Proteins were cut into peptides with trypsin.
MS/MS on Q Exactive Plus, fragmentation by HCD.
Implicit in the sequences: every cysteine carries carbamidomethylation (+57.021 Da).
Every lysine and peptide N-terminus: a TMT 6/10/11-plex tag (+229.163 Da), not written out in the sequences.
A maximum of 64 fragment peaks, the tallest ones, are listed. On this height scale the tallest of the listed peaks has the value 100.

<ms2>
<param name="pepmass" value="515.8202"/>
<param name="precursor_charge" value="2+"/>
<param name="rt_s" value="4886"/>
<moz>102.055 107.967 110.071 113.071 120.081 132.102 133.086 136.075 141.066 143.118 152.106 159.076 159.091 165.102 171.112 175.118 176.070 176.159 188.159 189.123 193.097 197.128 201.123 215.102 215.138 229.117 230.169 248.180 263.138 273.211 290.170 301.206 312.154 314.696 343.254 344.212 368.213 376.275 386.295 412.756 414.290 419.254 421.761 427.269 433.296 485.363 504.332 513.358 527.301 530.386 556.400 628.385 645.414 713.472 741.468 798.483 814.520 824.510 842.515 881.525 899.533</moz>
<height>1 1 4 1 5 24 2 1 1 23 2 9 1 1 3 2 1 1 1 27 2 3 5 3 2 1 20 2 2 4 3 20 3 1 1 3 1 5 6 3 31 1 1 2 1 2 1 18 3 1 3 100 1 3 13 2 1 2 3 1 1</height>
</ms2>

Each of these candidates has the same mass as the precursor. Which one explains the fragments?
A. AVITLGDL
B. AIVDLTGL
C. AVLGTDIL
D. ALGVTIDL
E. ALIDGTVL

B fits best. Number of matched b and y ions: 4 for A, 10 for B, 4 for C, 4 for D and 4 for E.

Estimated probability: 99%
Labelled peaks: 132.102 [y1+] | 141.066 [internal TG-H2O] | 159.076 [internal TG] | 171.112 [y2-H2O+] | 189.123 [y2+] | 197.128 [internal LT-H2O] | 201.123 [internal DL-CO] | 215.102 [internal VD] | 215.138 [internal LT] | 229.117 [internal DL] | 230.169 [cleaved tag] | 273.211 [a1+] | 290.170 [y3+] | 301.206 [b1+] | 386.295 [a2+] | 414.290 [b2+] | 485.363 [a3+] | 513.358 [b3+] | 628.385 [b4+] | 713.472 [a5+] | 741.468 [b5+] | 814.520 [a6+] | 824.510 [b6-H2O+] | 842.515 [b6+] | 881.525 [b7-H2O+] | 899.533 [b7+]